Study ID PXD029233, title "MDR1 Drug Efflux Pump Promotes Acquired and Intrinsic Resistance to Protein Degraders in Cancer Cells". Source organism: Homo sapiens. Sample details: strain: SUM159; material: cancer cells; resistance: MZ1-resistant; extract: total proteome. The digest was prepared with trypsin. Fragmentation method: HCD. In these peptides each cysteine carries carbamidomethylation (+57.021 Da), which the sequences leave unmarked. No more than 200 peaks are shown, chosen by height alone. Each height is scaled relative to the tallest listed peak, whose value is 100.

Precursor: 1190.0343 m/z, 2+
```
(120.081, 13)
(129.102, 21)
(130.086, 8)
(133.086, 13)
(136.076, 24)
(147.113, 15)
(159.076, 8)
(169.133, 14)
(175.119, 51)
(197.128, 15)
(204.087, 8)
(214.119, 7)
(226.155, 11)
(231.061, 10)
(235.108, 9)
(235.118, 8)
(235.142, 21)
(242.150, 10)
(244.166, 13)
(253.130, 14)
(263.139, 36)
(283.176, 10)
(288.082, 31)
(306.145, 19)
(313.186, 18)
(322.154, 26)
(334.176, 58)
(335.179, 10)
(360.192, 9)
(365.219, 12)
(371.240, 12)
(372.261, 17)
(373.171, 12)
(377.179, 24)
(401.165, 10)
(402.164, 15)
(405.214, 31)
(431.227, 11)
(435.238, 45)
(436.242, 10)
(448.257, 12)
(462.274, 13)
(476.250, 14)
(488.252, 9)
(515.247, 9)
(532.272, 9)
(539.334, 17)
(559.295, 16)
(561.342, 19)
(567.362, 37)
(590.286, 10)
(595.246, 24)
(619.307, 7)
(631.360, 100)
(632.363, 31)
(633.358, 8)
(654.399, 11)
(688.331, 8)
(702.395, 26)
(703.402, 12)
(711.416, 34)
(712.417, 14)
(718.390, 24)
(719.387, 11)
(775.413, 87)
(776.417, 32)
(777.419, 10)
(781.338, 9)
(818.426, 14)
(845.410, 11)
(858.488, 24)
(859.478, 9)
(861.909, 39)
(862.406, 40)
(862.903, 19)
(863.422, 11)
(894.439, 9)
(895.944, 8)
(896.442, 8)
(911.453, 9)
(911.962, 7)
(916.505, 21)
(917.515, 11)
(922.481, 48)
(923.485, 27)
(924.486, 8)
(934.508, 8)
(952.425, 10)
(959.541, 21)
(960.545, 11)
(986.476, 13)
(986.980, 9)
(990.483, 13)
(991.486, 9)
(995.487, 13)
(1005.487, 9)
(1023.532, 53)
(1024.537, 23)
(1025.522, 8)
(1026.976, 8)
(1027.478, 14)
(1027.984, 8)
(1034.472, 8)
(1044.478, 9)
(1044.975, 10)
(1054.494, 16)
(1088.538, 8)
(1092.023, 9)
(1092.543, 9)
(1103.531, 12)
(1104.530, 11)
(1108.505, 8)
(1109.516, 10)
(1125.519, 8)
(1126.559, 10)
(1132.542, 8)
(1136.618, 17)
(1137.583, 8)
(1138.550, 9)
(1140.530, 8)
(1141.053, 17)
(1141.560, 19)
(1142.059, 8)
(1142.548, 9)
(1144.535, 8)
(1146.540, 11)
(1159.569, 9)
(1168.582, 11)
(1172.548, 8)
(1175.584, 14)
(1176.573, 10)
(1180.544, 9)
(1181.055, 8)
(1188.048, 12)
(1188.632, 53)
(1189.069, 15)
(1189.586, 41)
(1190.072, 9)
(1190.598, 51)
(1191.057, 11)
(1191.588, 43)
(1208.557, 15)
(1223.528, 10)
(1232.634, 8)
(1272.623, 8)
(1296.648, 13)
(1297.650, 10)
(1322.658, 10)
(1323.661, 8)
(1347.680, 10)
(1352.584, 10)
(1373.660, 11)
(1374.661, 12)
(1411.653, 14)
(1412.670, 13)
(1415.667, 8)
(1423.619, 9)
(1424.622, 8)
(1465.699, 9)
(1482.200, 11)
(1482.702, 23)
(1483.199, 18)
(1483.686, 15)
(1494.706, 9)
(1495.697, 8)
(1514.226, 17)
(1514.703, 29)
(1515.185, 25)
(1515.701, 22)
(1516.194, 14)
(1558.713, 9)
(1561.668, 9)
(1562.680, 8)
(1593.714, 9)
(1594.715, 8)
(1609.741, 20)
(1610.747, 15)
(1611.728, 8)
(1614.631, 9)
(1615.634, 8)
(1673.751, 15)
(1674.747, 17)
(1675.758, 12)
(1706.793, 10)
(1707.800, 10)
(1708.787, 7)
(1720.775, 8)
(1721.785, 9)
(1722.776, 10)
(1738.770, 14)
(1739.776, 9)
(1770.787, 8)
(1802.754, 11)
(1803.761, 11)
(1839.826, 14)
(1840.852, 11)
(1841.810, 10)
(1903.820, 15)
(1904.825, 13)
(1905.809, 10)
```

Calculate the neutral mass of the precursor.
Take the m/z, subtract 1.00728, multiply what remains by 2, and you get 2378.054 Da.

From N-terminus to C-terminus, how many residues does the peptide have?
It contains 21 residues.

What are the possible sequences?
VYAAATEDM[+15.9949]DCLTFGSPVLM[+15.9949]R 0.99

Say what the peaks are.
y1 = 175.119, y2 = 322.154, y3 = 435.238, y5 = 631.360, y6 = 718.390, y7 = 775.413, y8 = 922.481, y9 = 1023.532, y10 = 1136.618, y11 = 1296.648, y13 = 1558.713, y16 = 1903.820, y16^2 = 952.425, b2 = 263.139, b3 = 334.176, b4 = 405.214, b5 = 476.250, y3-CH4SO = 371.240, y5-CH4SO = 567.362, y7-CH4SO = 711.416, y8-CH4SO = 858.488, y12-CH4SO = 1347.680, y13-CH4SO = 1494.706, y14-CH4SO = 1609.741, y15-CH4SO = 1738.770, y16-CH4SO = 1839.826, b7-H2O = 688.331, a2 = 235.142, a5 = 448.257, int. AAA = 214.119, int. YAA = 306.145, int. VLM[+15.9949] = 360.192, int. AATE = 373.171, int. YAAA = 377.179, immonium F = 120.081, immonium Y = 136.076, b3+i = 335.179, y3+i = 436.242, y5+i = 632.363, y7-CH4SO+i = 712.417, y6+i = 719.387, y7+i = 776.417, y7+2i = 777.419, y8+i = 923.485, y8+2i = 924.486, y9+i = 1024.537, y11+i = 1297.650, y13-CH4SO+i = 1495.697, y14-CH4SO+i = 1610.747, y15-CH4SO+i = 1739.776, y16+i = 1904.825

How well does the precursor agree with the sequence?
Calc. m/z 1190.0369, error -2.2 ppm.

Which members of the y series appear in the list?
y1, y2, y3, y5, y6, y7, y8, y9, y10, y11, y13 and y16.

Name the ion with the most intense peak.
Ion: y5. m/z: 631.360. Corresponds to the last 5 residues (PVLMR), charge 1+.